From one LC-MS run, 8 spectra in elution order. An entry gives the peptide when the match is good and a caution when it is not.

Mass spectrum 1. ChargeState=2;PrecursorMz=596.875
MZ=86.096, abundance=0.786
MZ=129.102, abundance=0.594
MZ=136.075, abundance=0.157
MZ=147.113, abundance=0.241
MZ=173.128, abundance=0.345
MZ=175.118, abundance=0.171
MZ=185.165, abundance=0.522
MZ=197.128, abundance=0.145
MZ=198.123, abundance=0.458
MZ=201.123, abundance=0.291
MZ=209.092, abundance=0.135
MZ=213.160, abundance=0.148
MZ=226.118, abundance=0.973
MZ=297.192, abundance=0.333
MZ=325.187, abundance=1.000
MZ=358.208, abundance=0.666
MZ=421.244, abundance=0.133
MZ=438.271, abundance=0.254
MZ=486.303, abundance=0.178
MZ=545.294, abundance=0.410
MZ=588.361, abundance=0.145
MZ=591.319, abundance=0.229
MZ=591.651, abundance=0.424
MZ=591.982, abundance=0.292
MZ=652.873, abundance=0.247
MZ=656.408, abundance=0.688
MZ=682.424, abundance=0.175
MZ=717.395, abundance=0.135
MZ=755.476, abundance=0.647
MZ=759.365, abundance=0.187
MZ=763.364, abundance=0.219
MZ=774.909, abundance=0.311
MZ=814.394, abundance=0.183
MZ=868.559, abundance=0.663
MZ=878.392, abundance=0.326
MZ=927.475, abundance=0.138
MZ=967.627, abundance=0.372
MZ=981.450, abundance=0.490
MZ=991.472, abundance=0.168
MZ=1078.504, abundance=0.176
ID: (+26.02)-QAVIVGLKPNK
Reliability: 80%
Also possible: none of these 20%
What each peak is:
* 147.113 = y1
* 358.208 = y3
* 486.303 = y4
* 656.408 = y6
* 755.476 = y7
* 868.559 = y8
* 967.627 = y9
* 226.118 = b2
* 325.187 = b3
* 438.271 = b4
* 129.102 = y1-H2O
* 209.092 = b2-NH3
* 421.244 = b4-NH3
* 198.123 = a2
* 297.192 = a3
* 588.361 = precursor-NH3(2+)
* 185.165 = int. VI-CO
* 213.160 = int. VI
* 86.096 = imm. L/I

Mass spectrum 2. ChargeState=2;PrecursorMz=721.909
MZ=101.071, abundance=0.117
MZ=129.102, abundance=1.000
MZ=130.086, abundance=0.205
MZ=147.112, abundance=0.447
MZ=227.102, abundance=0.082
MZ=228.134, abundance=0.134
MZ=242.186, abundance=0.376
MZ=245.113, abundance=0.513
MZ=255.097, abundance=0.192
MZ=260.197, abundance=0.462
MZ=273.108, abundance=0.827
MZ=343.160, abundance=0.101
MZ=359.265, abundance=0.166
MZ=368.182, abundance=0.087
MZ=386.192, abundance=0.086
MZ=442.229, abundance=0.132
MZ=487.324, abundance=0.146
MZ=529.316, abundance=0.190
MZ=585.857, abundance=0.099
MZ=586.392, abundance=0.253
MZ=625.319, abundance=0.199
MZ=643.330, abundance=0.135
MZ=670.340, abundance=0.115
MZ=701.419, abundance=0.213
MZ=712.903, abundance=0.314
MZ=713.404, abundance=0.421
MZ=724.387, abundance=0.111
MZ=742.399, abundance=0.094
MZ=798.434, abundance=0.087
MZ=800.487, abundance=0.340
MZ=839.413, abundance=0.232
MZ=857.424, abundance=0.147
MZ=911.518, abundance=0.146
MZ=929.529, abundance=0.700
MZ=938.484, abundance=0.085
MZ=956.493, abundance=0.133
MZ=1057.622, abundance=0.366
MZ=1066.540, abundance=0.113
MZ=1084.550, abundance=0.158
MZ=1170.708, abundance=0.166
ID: E(+14.02)ELKEVDVQVLK
Reliability: 45%
Also possible: EE(+14.02)LKEVDVQVLK 45%
The peaks do not settle the modification site.
What each peak is, assuming the first:
* 147.112 = y1
* 260.197 = y2
* 359.265 = y3
* 487.324 = y4
* 586.392 = y5
* 701.419 = y6
* 800.487 = y7
* 929.529 = y8
* 1057.622 = y9
* 529.316 = y9(2+)
* 1170.708 = y10
* 585.857 = y10(2+)
* 273.108 = b2
* 386.192 = b3
* 643.330 = b5
* 742.399 = b6
* 857.424 = b7
* 956.493 = b8
* 1084.550 = b9
* 129.102 = y1-H2O
* 130.086 = y1-NH3
* 242.186 = y2-H2O
* 911.518 = y8-H2O
* 255.097 = b2-H2O
* 368.182 = b3-H2O
* 625.319 = b5-H2O
* 724.387 = b6-H2O
* 839.413 = b7-H2O
* 938.484 = b8-H2O
* 1066.540 = b9-H2O
* 245.113 = a2
* 712.903 = precursor-H2O(2+)
* 228.134 = int. VQ
* 343.160 = int. DVQ
* 442.229 = int. VDVQ
* 101.071 = imm. Q
* 713.404 = precursor-H2O(2+)+i

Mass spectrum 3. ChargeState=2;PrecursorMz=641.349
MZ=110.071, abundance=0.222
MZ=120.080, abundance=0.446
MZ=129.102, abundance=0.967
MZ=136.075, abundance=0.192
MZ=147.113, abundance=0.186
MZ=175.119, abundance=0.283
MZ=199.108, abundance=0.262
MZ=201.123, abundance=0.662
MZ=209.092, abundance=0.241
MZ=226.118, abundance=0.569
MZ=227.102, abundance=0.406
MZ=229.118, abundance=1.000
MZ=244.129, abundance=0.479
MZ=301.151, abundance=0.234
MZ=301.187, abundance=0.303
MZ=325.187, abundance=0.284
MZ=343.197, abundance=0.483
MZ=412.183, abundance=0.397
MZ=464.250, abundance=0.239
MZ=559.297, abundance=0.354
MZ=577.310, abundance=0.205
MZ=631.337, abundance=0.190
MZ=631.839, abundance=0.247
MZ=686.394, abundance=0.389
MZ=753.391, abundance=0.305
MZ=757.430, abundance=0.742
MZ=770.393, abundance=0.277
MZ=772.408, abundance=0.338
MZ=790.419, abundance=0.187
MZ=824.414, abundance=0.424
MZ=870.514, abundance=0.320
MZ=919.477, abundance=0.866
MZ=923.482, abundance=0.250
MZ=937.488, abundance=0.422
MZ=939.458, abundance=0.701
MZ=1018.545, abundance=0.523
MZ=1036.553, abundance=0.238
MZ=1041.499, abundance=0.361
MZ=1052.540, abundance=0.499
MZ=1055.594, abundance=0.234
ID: (+26.02)-EAGQIAGLNVQR
Reliability: 35%
Also possible: none of these 65%
What each peak is:
* 175.119 = y1
* 686.394 = y6
* 757.430 = y7
* 870.514 = y8
* 1055.594 = y10
* 227.102 = b2
* 412.183 = b4
* 209.092 = b2-H2O
* 199.108 = a2

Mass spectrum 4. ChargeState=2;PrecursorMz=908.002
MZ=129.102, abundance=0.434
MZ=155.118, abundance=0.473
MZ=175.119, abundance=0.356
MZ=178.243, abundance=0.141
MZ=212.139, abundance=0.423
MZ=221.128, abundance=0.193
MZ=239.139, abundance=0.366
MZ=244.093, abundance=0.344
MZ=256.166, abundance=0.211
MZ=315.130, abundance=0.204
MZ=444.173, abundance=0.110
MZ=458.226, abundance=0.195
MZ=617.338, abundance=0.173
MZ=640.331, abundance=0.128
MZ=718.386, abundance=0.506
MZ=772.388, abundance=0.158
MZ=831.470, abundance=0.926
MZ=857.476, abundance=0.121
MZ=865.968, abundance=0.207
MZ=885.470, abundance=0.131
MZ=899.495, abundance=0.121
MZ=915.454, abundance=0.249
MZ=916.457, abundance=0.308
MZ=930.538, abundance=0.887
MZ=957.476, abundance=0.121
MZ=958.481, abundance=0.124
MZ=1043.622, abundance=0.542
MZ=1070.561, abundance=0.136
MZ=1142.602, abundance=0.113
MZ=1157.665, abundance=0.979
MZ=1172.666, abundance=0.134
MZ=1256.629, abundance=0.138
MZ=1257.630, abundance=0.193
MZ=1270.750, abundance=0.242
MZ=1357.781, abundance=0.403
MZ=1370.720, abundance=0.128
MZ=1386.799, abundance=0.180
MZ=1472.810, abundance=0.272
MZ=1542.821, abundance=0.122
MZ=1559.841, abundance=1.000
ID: (+26.02)-TKSDSLNLVLTNNLTR
Reliability: 70%
Also possible: none of these 30%
What each peak is:
* 175.119 = y1
* 617.338 = y5
* 718.386 = y6
* 831.470 = y7
* 930.538 = y8
* 1043.622 = y9
* 1157.665 = y10
* 1270.750 = y11
* 1357.781 = y12
* 1472.810 = y13
* 1559.841 = y14
* 256.166 = b2
* 458.226 = b4
* 772.388 = b7
* 885.470 = b8
* 1542.821 = y14-NH3
* 239.139 = b2-NH3
* 640.331 = b6-H2O
* 857.476 = a8
* 899.495 = precursor-NH3(2+)

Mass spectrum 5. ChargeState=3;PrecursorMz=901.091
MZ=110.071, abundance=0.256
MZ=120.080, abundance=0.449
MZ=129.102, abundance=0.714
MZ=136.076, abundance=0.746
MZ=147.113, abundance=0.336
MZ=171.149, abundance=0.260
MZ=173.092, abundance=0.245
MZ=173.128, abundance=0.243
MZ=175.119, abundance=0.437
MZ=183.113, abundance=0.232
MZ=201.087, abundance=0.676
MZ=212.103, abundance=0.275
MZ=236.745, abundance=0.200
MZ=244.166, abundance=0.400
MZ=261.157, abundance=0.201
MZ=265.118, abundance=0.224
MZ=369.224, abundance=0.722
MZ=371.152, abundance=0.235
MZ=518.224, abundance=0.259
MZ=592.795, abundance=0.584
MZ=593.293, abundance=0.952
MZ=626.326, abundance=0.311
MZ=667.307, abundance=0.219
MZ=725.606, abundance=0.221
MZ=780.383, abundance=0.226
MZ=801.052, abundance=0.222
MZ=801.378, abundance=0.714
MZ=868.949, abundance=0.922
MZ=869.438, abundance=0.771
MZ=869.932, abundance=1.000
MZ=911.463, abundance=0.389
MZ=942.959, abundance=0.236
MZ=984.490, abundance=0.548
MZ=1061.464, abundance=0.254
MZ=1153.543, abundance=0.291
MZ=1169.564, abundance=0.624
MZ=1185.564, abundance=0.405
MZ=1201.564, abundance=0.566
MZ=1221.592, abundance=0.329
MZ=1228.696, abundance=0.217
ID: EAVPGTDFM(+15.99)PLQVDYREQ(+0.98)YAAAGR
Reliability: 50%
Also possible: EAVPGTDFM(+15.99)PLQ(+0.98)VDYREQYAAAGR 25%; none of these 25%
The peaks do not settle the modification site.
What each peak is, assuming the first:
* 175.119 = y1
* 1185.564 = y10
* 593.293 = y10(2+)
* 869.438 = y15(2+)
* 942.959 = y16(2+)
* 1201.564 = y21(2+)
* 801.378 = y21(3+)
* 201.087 = b2
* 1061.464 = b10
* 1169.564 = y21-CH4SO(2+)
* 173.092 = a2
* 518.224 = int. PGTDF
* 120.080 = imm. F
* 136.076 = imm. Y
* 869.932 = y15(2+)+i

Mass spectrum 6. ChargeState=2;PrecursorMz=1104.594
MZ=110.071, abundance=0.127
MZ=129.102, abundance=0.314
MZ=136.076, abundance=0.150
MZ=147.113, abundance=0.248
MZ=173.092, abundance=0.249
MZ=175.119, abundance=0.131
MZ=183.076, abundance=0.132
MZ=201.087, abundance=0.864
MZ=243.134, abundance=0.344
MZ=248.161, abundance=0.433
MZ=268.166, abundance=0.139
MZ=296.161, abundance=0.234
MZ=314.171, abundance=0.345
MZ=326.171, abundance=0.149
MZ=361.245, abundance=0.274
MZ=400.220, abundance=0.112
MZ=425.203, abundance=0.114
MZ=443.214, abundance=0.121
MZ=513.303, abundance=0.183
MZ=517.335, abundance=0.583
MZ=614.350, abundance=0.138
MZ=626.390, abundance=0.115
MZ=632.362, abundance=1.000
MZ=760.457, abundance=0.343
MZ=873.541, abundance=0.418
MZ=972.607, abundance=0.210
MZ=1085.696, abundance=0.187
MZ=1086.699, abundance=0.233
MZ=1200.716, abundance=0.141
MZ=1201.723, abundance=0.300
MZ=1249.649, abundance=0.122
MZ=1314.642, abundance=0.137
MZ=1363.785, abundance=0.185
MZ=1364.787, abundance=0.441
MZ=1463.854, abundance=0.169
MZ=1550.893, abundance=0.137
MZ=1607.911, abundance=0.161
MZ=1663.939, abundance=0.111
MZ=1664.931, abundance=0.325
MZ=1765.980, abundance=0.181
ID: EALETGGSVYDLVLKN(+0.98)GVLTK via the M+1 peak
Reliability: 90%
Chemical formula: C98H163N23O34
Intensity explained: 83%
Backbone bonds with an ion: 15 of 20
Stretches of unproven order: E1-A2, G6-V9, G17-V18
What each peak is:
* 147.113 = y1
* 248.161 = y2
* 361.245 = y3
* 517.335 = y5
* 632.362 = y6
* 760.457 = y7
* 873.541 = y8
* 972.607 = y9
* 1085.696 = y10
* 1200.716 = y11
* 1363.785 = y12
* 1663.939 = y16
* 201.087 = b2
* 314.171 = b3
* 443.214 = b4
* 129.102 = y1-H2O
* 614.350 = y6-H2O
* 183.076 = b2-H2O
* 296.161 = b3-H2O
* 425.203 = b4-H2O
* 173.092 = a2
* 243.134 = int. LE
* 400.220 = int. KN(+0.98)GV
* 136.076 = imm. Y
* 1086.699 = y10+i
* 1201.723 = y11+i
* 1364.787 = y12+i
* 1664.931 = y16+i

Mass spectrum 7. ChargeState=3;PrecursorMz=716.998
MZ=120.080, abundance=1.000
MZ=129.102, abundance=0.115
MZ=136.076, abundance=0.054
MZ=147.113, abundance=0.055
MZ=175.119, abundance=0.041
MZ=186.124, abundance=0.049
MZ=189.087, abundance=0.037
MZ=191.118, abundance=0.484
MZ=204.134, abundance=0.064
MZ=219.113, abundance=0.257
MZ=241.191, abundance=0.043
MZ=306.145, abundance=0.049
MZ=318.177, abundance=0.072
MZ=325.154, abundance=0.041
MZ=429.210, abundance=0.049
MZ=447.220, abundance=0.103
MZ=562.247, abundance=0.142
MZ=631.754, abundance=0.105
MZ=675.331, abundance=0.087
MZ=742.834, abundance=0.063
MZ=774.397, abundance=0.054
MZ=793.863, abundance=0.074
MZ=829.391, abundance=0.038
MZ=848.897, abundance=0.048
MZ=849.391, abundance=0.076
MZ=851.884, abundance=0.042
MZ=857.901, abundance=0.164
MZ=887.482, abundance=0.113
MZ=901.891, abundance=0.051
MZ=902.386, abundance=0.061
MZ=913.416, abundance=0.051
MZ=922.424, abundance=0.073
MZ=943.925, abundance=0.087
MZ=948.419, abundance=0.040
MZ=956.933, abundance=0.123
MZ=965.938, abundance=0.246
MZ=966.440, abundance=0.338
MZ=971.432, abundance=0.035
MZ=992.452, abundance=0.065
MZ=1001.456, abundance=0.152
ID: FASEGANIAFTDLVIDENGK, carrying a potassium ion in place of a proton (+37.956 Da) at an undetermined site
Reliability: 90%
Taxon: Prevotella intermedia
What each peak is:
* 147.113 = y1
* 204.134 = y2
* 318.177 = y3
* 447.220 = y4
* 562.247 = y5
* 675.331 = y6
* 774.397 = y7
* 887.482 = y8
* 829.391 = y15(2+)
* 857.901 = y16(2+)
* 922.424 = y17(2+)
* 965.938 = y18(2+)
* 1001.456 = y19(2+)
* 219.113 = b2
* 306.145 = b3
* 129.102 = y1-H2O
* 186.124 = y2-H2O
* 429.210 = y4-H2O
* 848.897 = y16-H2O(2+)
* 849.391 = y16-NH3(2+)
* 913.416 = y17-H2O(2+)
* 956.933 = y18-H2O(2+)
* 992.452 = y19-H2O(2+)
* 191.118 = a2
* 120.080 = imm. F
* 966.440 = y18(2+)+i

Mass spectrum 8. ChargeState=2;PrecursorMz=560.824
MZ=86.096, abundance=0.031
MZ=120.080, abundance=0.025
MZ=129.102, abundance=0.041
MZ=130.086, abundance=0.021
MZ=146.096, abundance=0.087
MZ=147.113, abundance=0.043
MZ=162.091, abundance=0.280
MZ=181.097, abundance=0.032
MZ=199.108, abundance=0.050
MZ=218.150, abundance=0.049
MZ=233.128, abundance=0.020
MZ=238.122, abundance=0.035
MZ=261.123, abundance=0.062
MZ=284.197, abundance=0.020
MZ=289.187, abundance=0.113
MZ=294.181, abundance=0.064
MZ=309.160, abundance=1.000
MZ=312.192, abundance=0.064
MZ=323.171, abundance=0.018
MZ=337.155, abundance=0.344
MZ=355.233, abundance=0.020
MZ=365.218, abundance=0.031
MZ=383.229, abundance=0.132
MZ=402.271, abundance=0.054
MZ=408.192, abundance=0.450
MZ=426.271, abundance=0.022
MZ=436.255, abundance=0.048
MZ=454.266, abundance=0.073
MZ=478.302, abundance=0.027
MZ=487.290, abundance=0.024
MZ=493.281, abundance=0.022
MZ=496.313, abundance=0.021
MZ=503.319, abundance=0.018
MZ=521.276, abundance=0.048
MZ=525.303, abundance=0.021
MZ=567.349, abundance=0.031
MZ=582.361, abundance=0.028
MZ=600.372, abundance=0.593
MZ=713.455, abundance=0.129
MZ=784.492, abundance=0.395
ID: (+26.02)-FYAIPTIAAK
Reliability: 70%
Also possible: none of these 30%
What each peak is:
* 147.113 = y1
* 218.150 = y2
* 289.187 = y3
* 402.271 = y4
* 503.319 = y5
* 600.372 = y6
* 713.455 = y7
* 784.492 = y8
* 337.155 = b2
* 408.192 = b3
* 521.276 = b4
* 129.102 = y1-H2O
* 130.086 = y1-NH3
* 582.361 = y6-H2O
* 146.096 = a1
* 309.160 = a2
* 493.281 = a4
* 181.097 = int. PT-H2O
* 199.108 = int. PT
* 294.181 = int. IPT-H2O
* 312.192 = int. IPT
* 383.229 = int. AIPT
* 454.266 = int. PTIAA
* 86.096 = imm. L/I
* 120.080 = imm. F

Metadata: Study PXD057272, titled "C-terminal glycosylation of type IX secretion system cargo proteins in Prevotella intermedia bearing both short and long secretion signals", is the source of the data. Material from Prevotella intermedia ATCC 25611 = DSM 20706 was analysed. Sample conditions: strain: ATCC 25611; medium: brain-heart infusion and tryptic soy broth with hemin, vitamin K and cysteine; time: 24 h growth. Proteolysis was carried out with trypsin. The instrument used was Orbitrap Fusion Lumos.